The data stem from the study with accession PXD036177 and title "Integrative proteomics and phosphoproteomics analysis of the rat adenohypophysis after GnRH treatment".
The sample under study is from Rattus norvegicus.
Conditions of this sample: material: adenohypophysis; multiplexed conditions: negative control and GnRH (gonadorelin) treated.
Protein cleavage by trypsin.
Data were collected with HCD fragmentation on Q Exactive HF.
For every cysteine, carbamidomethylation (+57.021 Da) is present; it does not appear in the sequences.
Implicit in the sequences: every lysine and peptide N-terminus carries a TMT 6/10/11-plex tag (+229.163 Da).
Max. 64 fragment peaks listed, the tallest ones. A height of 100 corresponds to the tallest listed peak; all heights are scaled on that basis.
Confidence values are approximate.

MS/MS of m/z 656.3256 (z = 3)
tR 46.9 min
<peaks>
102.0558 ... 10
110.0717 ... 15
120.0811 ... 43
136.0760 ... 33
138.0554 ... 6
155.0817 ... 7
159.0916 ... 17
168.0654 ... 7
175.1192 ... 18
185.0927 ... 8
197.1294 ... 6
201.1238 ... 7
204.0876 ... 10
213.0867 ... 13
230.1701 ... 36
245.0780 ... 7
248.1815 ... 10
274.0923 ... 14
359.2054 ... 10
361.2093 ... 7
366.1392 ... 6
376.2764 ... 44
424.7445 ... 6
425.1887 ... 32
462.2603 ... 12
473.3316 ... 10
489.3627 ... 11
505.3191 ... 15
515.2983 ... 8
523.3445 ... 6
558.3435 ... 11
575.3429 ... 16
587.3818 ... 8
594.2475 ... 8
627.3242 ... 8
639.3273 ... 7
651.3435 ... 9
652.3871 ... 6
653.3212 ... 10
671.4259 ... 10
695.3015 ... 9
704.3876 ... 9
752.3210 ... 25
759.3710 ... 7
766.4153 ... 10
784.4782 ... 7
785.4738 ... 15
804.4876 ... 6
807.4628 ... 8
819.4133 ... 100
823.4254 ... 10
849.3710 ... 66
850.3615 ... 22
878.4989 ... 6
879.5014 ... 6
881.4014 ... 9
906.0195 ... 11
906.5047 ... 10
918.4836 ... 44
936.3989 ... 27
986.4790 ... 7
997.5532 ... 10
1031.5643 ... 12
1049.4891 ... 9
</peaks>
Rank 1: MTIEDVLSPGTCVCR
Match confidence: 0.99
Elemental formula: C78[13C]4H140N21[15N]O27S3 | Share of listed intensity explained: 48% | Bonds covered: 12 of 14 | Order not shown by the fragments: C12-C14
Assigned peaks: 175.1192 = y1+, 594.2475 = y4+, 695.3015 = y5+, 752.3210 = y6+, 849.3710 = y7+, 425.1887 = y7++, 936.3989 = y8+, 1049.4891 = y9+, 361.2093 = b1+, 462.2603 = b2+, 575.3429 = b3+, 704.3876 = b4+, 819.4133 = b5+, 918.4836 = b6+, 1031.5643 = b7+, 155.0817 = int. PG, 185.0927 = int. SP, 201.1238 = int. LS, 245.0780 = int. ED, 102.0558 = immonium E, 230.1701 = whole tag